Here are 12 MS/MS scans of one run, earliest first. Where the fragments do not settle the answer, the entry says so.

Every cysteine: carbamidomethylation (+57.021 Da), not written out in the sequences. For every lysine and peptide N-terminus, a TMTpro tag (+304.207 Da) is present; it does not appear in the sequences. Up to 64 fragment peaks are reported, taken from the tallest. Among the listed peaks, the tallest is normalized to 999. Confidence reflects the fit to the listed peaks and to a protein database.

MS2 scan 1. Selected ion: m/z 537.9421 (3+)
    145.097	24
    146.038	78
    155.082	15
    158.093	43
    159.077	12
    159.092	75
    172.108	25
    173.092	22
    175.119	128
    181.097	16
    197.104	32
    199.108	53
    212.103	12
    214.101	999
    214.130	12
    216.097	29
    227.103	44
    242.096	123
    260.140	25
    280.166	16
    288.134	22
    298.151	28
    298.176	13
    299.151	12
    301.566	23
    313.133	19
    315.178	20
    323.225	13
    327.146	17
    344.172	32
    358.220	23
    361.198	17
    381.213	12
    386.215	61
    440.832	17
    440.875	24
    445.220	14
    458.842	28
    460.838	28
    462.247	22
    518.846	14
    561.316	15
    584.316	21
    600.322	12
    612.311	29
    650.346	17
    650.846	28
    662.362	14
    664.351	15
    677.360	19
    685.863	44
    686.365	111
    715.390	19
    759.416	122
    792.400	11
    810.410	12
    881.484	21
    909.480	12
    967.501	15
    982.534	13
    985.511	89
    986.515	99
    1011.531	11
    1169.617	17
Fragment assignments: no assignments
Likeliest peptide: none found

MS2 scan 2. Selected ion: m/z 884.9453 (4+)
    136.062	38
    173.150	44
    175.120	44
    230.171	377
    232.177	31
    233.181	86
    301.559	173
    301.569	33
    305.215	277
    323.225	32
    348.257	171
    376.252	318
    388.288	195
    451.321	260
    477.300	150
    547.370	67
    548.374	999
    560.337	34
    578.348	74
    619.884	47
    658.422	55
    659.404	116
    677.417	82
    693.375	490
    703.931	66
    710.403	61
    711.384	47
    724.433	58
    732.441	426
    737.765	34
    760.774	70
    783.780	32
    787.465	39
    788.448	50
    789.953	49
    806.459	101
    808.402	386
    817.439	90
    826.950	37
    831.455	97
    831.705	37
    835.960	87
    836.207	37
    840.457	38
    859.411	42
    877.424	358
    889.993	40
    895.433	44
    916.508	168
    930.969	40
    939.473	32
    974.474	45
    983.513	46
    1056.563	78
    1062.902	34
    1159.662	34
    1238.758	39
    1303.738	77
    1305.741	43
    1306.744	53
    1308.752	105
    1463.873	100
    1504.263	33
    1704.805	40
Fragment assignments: y1 (451.321) | y2 (548.374) | y3 (677.417) | y4 (806.459) | y5 (1238.758) | y5++ (619.884) | y7++ (703.931) | y8 (1463.873) | y8++ (732.441) | y9++ (789.953) | y11++ (889.993) | y12+++ (737.765) | b1 (376.252) | b2 (477.300) | b3 (578.348) | b4 (693.375) | b5 (808.402) | y3-H2O (659.404) | y4-H2O (788.448) | b3-H2O (560.337) | b6-H3PO4 (877.424) | b7-H3PO4 (974.474) | a1 (348.257) | int(GPAK) (658.422) | whole tag (305.215)
Likeliest peptide: ATTDN(deam)S(ph)PSS(ph)KAEDGPAKEEPK, 0.90
PTMs: deamidation on N5, phosphorylation on S6 and phosphorylation on S9 | Theoretical neutral mass: 3535.7478 Da | Bond coverage: 15 of 20 | Taxon: Mus musculus | Residues the ladder does not order: S6-S9, A11-E12, P15-A16

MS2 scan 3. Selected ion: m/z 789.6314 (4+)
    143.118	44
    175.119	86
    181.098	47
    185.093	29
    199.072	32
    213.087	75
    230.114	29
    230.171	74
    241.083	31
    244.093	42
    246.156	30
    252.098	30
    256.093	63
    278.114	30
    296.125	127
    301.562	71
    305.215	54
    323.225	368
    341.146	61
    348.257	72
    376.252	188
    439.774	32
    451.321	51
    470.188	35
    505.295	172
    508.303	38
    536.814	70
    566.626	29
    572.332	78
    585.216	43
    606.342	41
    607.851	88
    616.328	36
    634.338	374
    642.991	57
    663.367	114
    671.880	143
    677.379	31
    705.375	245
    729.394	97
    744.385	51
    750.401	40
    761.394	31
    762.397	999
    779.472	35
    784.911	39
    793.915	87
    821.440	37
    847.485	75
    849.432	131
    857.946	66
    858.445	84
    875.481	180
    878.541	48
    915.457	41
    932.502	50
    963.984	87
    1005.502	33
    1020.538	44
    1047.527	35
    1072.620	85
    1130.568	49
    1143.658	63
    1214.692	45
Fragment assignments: y1 (175.119) | b7 (1143.658) | b7++ (572.332) | b8 (1214.692) | b8++ (607.851) | b9++ (671.880) | b13++ (858.445) | b9-NH3++ (663.367) | whole tag (305.215)
Likeliest peptide: GSRYYVLAQGGMQVEPY(ph)YPRS(ph)LR picked at isotope +1, 0.25 or GSRYYVLAQGGMQVEPYY(ph)PRS(ph)LR picked at isotope +1, 0.15 or GSRYYVLAQGGMQVEPY(ph)Y(ph)PRSLR picked at isotope +1, 0.10

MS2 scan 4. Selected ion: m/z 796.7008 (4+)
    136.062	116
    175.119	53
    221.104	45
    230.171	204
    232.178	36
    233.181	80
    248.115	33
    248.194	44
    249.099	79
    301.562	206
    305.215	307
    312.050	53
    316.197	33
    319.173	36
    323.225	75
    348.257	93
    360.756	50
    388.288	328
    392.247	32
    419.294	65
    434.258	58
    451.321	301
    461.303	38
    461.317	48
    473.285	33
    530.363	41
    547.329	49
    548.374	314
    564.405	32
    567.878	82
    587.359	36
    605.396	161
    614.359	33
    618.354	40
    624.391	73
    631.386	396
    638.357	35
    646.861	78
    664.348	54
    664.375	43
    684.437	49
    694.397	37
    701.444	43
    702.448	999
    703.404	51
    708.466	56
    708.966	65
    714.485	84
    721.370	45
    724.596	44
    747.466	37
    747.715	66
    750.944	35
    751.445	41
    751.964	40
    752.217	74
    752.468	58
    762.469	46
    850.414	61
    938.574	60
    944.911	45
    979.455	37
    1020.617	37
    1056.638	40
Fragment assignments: y1 (451.321) | y2 (548.374) | y3 (605.396) | y4 (702.448) | y5++ (567.878) | y8++ (708.466) | b1 (461.317) | y2-H2O (530.363) | y4-H2O (684.437) | b3-H3PO4 (631.386) | b3-H3PO4++ (316.197) | b6-H3PO4++ (624.391) | b6-H2O++ (664.375) | int(PALK) (714.485) | whole tag (305.215) | y8++ iso1 (708.966)
Likeliest peptide: RTS(ph)PSKPSS(ph)APALKPGPK picked at isotope +1, 0.30 or RTS(ph)PSKPS(ph)SAPALKPGPK picked at isotope +1, 0.30 or RTS(ph)PS(ph)KPSSAPALKPGPK picked at isotope +1, 0.25
Taxon: Mus musculus

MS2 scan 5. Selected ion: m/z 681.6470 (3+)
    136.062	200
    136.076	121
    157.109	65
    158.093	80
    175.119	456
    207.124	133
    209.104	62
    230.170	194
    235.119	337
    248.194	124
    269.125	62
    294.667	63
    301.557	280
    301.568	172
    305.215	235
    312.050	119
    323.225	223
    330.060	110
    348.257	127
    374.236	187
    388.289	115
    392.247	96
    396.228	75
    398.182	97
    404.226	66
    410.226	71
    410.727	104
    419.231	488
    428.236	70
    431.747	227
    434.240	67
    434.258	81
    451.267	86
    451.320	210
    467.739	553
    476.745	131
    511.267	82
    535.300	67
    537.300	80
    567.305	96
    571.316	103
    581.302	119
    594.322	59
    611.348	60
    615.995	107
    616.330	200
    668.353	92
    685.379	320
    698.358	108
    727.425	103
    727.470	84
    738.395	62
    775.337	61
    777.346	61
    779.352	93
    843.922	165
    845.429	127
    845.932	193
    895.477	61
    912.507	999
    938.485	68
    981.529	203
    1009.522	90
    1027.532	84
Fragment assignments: y1 (175.119) | y3 (451.267) | y4++ (294.667) | y5 (685.379) | y8 (912.507) | y9 (1027.532) | b1 (392.247) | y1-H2O (157.109) | y1-NH3 (158.093) | y3-NH3 (434.240) | y5-NH3 (668.353) | y8-NH3 (895.477) | int(PHY) (398.182) | int(IPHY) (511.267) | immonium Y (136.076) | whole tag (305.215)
Likeliest peptide: SY(ph)GS(ph)RN(deam)GGIPHYLR picked at isotope +1, 0.60

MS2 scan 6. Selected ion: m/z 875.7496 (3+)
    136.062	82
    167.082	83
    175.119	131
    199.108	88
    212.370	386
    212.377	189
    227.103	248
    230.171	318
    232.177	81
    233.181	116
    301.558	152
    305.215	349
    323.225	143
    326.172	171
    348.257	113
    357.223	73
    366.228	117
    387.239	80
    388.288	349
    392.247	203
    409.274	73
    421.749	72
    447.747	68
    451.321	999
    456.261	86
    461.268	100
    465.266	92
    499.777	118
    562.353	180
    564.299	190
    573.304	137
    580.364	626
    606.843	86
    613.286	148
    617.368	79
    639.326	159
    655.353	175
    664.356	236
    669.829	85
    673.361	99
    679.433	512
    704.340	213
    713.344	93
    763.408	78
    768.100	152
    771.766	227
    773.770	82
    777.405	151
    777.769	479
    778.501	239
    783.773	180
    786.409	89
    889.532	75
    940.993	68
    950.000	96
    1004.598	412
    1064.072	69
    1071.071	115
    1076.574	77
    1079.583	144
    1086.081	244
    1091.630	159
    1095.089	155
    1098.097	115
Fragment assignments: no assignments
Likeliest peptide: none found

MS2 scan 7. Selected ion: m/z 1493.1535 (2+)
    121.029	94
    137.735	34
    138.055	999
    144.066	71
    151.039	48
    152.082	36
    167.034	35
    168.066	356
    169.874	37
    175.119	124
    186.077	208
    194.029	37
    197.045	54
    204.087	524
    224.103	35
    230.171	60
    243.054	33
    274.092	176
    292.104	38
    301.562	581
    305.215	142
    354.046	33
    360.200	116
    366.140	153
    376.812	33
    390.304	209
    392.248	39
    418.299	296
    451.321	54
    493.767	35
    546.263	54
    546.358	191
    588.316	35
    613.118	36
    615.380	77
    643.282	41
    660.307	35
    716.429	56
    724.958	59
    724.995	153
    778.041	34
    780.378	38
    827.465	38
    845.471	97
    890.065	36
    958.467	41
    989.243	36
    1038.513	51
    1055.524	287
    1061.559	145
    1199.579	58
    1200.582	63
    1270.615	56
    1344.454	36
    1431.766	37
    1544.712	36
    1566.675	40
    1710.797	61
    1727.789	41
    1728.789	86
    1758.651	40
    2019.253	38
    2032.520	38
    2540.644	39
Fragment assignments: y1 (175.119) | y3 (360.200) | y5 (546.263) | y6 (660.307) | y9 (958.467) | y10 (1055.524) | y12 (1199.579) | y13 (1270.615) | y18 (1727.789) | b1 (418.299) | b2 (546.358) | y6-NH3 (643.282) | b3-H3PO4 (615.380) | b4-H3PO4 (716.429) | b5-H3PO4 (845.471) | a1 (390.304) | whole tag (305.215) | y12 iso1 (1200.582) | y18 iso1 (1728.789)
Likeliest peptide: LQS(ph)TEFS(ph)PSGSEAGSPGLQNGEGQR picked at isotope +1, 0.75 or LQST(ph)EFS(ph)PSGSEAGSPGLQNGEGQR picked at isotope +1, 0.20
Taxon: Mus musculus

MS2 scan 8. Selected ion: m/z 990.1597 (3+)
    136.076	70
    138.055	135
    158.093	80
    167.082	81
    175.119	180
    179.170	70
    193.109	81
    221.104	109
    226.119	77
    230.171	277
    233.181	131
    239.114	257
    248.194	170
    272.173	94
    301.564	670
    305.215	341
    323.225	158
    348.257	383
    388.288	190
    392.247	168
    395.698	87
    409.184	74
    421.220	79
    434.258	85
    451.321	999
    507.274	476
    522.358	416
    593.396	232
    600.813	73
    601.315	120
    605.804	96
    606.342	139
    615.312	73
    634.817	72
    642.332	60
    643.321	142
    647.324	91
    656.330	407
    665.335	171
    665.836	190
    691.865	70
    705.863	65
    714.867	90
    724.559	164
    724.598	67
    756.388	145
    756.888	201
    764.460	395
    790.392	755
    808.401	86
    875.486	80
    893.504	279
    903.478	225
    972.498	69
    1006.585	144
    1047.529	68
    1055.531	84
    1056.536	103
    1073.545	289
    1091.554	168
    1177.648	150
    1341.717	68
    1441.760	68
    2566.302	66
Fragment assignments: y1 (451.321) | y2 (522.358) | y3 (593.396) | y5 (764.460) | y6 (893.504) | y7 (1006.585) | y9 (1177.648) | y11 (1441.760) | b1 (392.247) | b2 (507.274) | b3 (606.342) | y6-H2O (875.486) | b5-H3PO4 (790.392) | b6-H3PO4 (903.478) | b8-H3PO4 (1091.554) | b10-H3PO4++ (665.335) | b11-H3PO4++ (714.867) | int(TH-H2O) (221.104) | int(TH) (239.114) | immonium Y (136.076) | whole tag (305.215) | b10-H3PO4++ iso1 (665.836)
Likeliest peptide: SDVS(ph)DISTHTVTYGNIEGNAAK picked at isotope +1, 0.80 or SDVSDIS(ph)THTVTYGNIEGNAAK picked at isotope +1, 0.15
Taxon: Mus musculus

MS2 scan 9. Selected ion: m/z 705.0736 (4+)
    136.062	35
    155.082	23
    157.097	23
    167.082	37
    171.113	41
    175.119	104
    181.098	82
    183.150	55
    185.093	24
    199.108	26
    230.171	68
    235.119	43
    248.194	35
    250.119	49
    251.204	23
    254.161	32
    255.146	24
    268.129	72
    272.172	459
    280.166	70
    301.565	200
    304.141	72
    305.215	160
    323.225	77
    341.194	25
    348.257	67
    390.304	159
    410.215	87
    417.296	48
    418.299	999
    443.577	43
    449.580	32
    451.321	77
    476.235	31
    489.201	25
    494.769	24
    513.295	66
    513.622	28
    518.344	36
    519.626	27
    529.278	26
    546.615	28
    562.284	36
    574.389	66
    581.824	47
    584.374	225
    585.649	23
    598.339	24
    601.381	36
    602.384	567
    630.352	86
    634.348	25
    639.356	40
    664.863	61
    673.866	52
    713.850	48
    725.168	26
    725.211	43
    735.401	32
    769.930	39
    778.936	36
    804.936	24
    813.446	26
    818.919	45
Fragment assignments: y1 (175.119) | y2 (272.172) | b1 (418.299) | b3 (602.384) | y2-H2O (254.161) | y2-NH3 (255.146) | y3-H3PO4 (341.194) | b3-H2O (584.374) | a1 (390.304) | a3 (574.389) | int(PS-CO) (157.097) | int(PS-H2O) (167.082) | int(PT-CO) (171.113) | int(PT-H2O) (181.098) | int(PS) (185.093) | int(PT) (199.108) | int(PH) (235.119) | whole tag (305.215)
Likeliest peptide: LPSPTS(ph)PLS(ph)PHS(ph)NKSS(ph)PR, 0.20 or LPSPTS(ph)PLS(ph)PHSNKS(ph)S(ph)PR, 0.15 or LPSPT(ph)S(ph)PLS(ph)PHSNKSS(ph)PR, 0.05 or LPSPTSPLS(ph)PHS(ph)NKS(ph)S(ph)PR, 0.05

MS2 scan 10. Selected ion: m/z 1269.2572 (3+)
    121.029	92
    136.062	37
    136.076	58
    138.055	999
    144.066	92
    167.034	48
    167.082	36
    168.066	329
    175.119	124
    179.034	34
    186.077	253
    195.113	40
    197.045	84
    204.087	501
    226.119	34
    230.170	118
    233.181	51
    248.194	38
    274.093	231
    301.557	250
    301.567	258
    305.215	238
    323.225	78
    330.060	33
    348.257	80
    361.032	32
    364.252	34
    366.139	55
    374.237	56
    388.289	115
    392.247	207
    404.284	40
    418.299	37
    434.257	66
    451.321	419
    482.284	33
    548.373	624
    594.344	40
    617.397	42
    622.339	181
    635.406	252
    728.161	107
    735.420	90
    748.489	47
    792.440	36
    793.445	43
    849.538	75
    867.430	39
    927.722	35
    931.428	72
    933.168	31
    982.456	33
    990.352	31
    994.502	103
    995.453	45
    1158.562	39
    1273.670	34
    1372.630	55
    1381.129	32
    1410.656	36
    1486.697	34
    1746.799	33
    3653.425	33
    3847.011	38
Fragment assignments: y1 (451.321) | y2 (548.373) | y3 (635.406) | y4 (748.489) | y5 (849.538) | b1 (392.247) | b3 (622.339) | b4 (735.420) | b5 (792.440) | b7 (994.502) | y3-H2O (617.397) | b13-H3PO4 (1746.799) | a1 (364.252) | a3 (594.344) | immonium Y (136.076) | whole tag (305.215) | b5 iso1 (793.445)
Likeliest peptide: STELGSDYYELS(ph)DSRGSAQES(ph)LDTISPK picked at isotope +2, 0.10 or STELGSDY(ph)YELSDSRGSAQES(ph)LDTISPK picked at isotope +2, 0.10 or STELGSDYYELSDSRGS(ph)AQES(ph)LDTISPK picked at isotope +2, 0.05 or STELGSDYYELSDS(ph)RGSAQES(ph)LDTISPK picked at isotope +2, 0.05

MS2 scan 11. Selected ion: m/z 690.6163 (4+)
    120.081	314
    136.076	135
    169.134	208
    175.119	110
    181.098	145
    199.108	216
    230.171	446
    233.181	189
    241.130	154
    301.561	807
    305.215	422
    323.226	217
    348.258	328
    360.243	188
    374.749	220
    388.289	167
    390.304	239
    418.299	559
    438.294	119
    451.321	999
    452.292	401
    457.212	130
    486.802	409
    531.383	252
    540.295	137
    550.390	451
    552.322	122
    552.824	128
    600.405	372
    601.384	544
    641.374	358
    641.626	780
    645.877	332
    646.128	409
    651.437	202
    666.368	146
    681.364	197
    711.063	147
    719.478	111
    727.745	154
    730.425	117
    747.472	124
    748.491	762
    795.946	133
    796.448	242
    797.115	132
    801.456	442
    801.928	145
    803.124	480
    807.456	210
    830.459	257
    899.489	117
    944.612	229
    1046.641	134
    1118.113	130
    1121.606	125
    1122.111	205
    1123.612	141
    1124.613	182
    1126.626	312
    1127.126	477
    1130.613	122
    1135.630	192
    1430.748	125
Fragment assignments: y1 (451.321) | y2 (550.390) | y3 (651.437) | y4 (748.491) | y4++ (374.749) | y6 (944.612) | y8++ (601.384) | y10++ (730.425) | y11++ (795.946) | b1 (418.299) | b2 (531.383) | y12-H3PO4++ (830.459) | b3-H3PO4 (600.405) | b4-H3PO4 (747.472) | b5-H3PO4++ (452.292) | a1 (390.304) | immonium F (120.081) | whole tag (305.215) | y11++ iso1 (796.448)
Likeliest peptide: LLS(ph)FRS(ph)MEETRPVPTVK picked at isotope +1, 0.98
PTMs: phosphorylation on S3 and phosphorylation on S6 | Theoretical neutral mass: 2757.4187 Da | Bond coverage: 10 of 16 | Taxon: Mus musculus | Residues the ladder does not order: S3-S6, T10-R11, P12-V13

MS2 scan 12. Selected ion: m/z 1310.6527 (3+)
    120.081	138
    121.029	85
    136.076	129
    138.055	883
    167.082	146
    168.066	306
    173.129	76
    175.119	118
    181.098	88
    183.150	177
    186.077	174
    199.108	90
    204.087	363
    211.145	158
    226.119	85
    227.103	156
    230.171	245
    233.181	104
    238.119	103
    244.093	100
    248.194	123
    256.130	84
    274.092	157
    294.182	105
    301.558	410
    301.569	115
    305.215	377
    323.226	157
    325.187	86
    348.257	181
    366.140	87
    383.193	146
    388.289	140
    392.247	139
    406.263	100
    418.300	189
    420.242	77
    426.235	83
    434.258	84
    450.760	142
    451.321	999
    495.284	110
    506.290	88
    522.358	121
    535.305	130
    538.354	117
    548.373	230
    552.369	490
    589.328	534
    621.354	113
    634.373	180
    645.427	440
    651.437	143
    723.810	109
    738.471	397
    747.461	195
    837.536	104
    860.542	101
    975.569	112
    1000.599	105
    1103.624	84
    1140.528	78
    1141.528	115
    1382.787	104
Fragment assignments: y1 (451.321) | y2 (552.369) | y3 (651.437) | y4 (738.471) | y5 (837.536) | y6 (1000.599) | y10 (1382.787) | b1 (392.247) | b2 (506.290) | b3-H3PO4 (589.328) | b8-H3PO4 (1140.528) | int(PSA-H2O) (238.119) | int(PSA) (256.130) | int(PLGD) (383.193) | int(SLQP) (426.235) | immonium Y (136.076) | whole tag (305.215) | b8-H3PO4 iso1 (1141.528)
Likeliest peptide: SNT(ph)PT(ph)SSVPSAAVTPLN(deam)ESLQPLGDYVSVTK picked at isotope +1, 0.25 or SNT(ph)PTSS(ph)VPSAAVTPLNESLQPLGDYVSVTK picked at isotope +2, 0.15 or SNT(ph)PTS(ph)SVPSAAVTPLNESLQPLGDYVSVTK picked at isotope +2, 0.10 or SNT(ph)PTSSVPSAAVT(ph)PLNESLQPLGDYVSVTK picked at isotope +2, 0.10

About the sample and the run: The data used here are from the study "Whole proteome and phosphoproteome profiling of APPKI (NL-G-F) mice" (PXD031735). Species sampled: Mus musculus. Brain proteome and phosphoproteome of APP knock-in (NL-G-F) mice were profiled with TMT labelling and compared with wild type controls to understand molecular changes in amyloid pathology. Conditions of this sample: material: brain. The digest was prepared with trypsin. Instrument: Q Exactive HF (fragmentation by HCD).